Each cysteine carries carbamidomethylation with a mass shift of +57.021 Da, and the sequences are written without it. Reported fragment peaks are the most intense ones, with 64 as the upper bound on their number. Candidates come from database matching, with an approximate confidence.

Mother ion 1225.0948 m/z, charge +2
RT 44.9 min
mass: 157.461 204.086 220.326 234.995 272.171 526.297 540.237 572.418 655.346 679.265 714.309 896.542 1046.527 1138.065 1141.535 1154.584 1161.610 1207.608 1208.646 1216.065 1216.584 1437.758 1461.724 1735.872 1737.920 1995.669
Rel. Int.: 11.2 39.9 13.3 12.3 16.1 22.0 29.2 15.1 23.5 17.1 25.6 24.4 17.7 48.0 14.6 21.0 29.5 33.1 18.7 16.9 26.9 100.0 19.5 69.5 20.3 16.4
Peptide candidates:
- SSPSGPSNPSNPSVEEKLEHLEK [fairly high, 90%]
Modified residues: none | Theoretical neutral mass: 2448.1769 Da | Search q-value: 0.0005 | Residues whose order the peaks leave open: P3-N8, P9-N11, P12-V14, E15-L18, H20-K23
Peaks accounted for: 1437.76 = y12+; 1735.87 = y15+; 1138.07 = y21++; 540.24 = internal PSGPSN; 1216.58 = p-NH3++; 714.31 = b8+; 655.35 = y5+; 526.30 = y4+; 1154.58 = y9+

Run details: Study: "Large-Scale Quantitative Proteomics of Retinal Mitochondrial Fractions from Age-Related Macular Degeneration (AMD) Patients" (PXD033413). Origin (species): Homo sapiens. Sample details: material: retinal pigment epithelium, organelle-enriched fraction; clinical group: no AMD (Minnesota Grading System stage 1). enzyme=trypsin. Mass spectrometer used: Orbitrap Fusion Lumos.